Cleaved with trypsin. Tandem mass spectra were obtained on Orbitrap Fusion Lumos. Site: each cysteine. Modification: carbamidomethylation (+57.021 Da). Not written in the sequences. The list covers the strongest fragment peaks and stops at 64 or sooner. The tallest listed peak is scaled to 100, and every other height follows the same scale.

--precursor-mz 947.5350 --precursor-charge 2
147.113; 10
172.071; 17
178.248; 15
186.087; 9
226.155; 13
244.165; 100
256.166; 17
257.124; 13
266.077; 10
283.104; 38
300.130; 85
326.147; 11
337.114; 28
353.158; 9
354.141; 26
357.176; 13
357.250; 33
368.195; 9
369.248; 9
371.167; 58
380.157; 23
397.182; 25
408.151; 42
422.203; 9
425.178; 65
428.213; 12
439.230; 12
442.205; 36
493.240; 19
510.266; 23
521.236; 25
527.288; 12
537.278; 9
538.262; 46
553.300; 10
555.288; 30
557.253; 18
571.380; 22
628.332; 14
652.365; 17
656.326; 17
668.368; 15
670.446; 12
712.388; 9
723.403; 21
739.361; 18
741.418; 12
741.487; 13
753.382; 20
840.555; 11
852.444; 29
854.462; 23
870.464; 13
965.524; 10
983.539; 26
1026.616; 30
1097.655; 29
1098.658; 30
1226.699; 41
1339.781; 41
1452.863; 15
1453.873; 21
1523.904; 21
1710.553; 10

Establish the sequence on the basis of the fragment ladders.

For precursor m/z 947.5350 and charge 2+: neutral mass 1893.055 Da.

Here is the y series, read from the C-terminus and starting from water plus a proton (19.018):
y1 147.113: +128.095 = K
y2 244.165: +97.052 = P
y3 357.250: +113.085 = L/I
y5 571.380: +214.130 = a gap (could be L/I + T, in either order)
y6 670.446: +99.066 = V
y7 741.487: +71.041 = A
y8 840.555: +99.068 = V
y? 1026.616: +186.061 = a gap (could be W, or A + D, or E + G, in either order)
y? 1097.655: +71.039 = A
y? 1226.699: +129.044 = E
y? 1339.781: +113.082 = L/I
y? 1452.863: +113.082 = L/I
y? 1523.904: +71.041 = A
Subtract the last y ion from the whole peptide (MH+): 370.16 = a gap, not read here

The b ladder begins at 1.007 (a proton) and is read from the N-terminus:
b2 172.071: +171.064 = a gap (could be G + N, in either order)
b3 300.130: +128.059 = Q
b4 371.167: +71.037 = A
b5 442.205: +71.038 = A
b6 555.288: +113.083 = L/I
b7 668.368: +113.080 = L/I

These singly charged ions give only part of the sequence: <171.064>QAALLEA<186.061>VAV<214.130>LPK. L is written for L/I.

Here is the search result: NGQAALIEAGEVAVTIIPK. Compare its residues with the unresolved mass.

171.064 Da is NG, whose residues add up to 171.064.
186.061 Da is GE, whose residues add up to 186.064.
214.130 Da is TI, whose residues add up to 214.132.
Peptide mass: 1893.057 Da (calculated).

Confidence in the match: 99%
Fragment ions: 147.113: y1; 172.071: b2; 186.087: GQ internal; 226.155: y2-H2O; 244.165: y2; 256.166: AAL internal; 257.124: GQA internal; 283.104: b3-NH3; 300.130: b3; 353.158: b4-H2O; 354.141: b4-NH3; 357.176: AGEV internal; 357.250: y3; 369.248: AALI internal; 371.167: b4; 425.178: b5-NH3; 442.205: b5; 537.278: b6-H2O; 538.262: b6-NH3; 555.288: b6; 571.380: y5; 668.368: b7; 670.446: y6; 741.487: y7; 840.555: y8; 1026.616: y10; 1097.655: y11; 1098.658: y11 M+1; 1226.699: y12; 1339.781: y13; 1452.863: y14; 1453.873: y14 M+1; 1523.904: y15